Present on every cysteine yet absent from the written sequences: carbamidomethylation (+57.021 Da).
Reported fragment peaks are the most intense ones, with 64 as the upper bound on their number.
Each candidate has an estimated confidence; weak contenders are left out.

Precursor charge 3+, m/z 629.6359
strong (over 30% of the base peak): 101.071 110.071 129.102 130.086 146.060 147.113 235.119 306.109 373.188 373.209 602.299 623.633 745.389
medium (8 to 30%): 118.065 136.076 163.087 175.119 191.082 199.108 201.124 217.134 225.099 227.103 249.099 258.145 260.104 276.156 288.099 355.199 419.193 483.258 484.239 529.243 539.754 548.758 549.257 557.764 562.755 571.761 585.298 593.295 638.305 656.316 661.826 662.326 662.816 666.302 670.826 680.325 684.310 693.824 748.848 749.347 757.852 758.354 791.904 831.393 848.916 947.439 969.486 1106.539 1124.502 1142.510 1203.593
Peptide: W[+3.9949]DLQHPHSHPFQPEK (90%)
Precursor mass error: -0.1 ppm
Fragment assignments:
y1+: 147.113
y2+: 276.156
y3+: 373.209
y6+: 745.389
y8+: 969.486
y9+: 1106.539
y10+: 1203.593
y10++: 602.299
y11++: 670.826
y14++: 848.916
b2+: 306.109
b3+: 419.193
b5+: 684.310
b9+: 1142.510
b9++: 571.761
b11++: 693.824
b12++: 757.852
y1-H2O+: 129.102
y1-NH3+: 130.086
y2-H2O+: 258.145
y3-H2O+: 355.199
y4-H2O+: 483.258
y4-NH3+: 484.239
y10-H2O++: 593.295
y11-H2O++: 661.826
b2-H2O+: 288.099
b4-H2O+: 529.243
b5-H2O+: 666.302
b9-H2O+: 1124.502
b9-H2O++: 562.755
b12-H2O++: 748.848
a1+: 163.087
a5+: 656.316
prec-H2O+++: 623.633
internal PE-CO: 199.108
internal HS: 225.099
internal PE: 227.103
internal HP: 235.119
internal PFQ: 373.188
imm. Q: 101.071
imm. H: 110.071
y11-H2O++ iso1: 662.326
b12-H2O++ iso1: 749.347
b12++ iso1: 758.354

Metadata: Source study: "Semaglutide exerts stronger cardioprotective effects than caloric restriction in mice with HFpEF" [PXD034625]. The sample material stems from Mus musculus. Sample details: material: blood plasma. Protease: trypsin. Acquired with HCD fragmentation.